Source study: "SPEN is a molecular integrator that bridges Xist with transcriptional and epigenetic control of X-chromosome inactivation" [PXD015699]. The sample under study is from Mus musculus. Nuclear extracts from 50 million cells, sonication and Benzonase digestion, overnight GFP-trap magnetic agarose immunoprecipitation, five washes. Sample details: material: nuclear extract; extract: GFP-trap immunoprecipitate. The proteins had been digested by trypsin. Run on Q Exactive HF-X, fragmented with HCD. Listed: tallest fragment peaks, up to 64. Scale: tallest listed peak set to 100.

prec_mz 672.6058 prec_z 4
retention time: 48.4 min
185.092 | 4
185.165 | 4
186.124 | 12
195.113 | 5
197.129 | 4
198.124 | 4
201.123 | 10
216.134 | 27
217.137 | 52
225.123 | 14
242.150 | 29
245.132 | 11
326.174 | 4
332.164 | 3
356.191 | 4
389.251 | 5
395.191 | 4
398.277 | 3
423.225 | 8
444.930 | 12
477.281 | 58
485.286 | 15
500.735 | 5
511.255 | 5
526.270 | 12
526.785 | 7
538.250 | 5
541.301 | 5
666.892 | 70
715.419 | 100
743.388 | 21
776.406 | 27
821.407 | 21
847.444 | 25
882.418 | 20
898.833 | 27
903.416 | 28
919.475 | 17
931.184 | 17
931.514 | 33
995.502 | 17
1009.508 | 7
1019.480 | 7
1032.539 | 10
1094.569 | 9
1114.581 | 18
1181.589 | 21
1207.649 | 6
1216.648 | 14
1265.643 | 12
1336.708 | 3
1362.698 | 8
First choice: MISKPIDSKDVHELVLSKEDFEK
Reliability: 99%
Molecular formula: C119H195N29O39S
Theoretical neutral mass: 2686.3888 Da
Cleavages seen: 11 of 22
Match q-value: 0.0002
Protein's organism: Mus musculus
Precursor neutral mass: 2686.394 Da
Marked peaks: 217.137 a2 | 245.132 b2 | 326.174 PID internal | 332.164 b3 | 423.225 y3 | 538.250 y4 | 541.301 PIDSK internal | 743.388 y19+++ | 882.418 y7 | 995.502 y8 | 1009.508 y17++ | 1094.569 y9 | 1114.581 y19++ | 1207.649 y10 | 1336.708 y11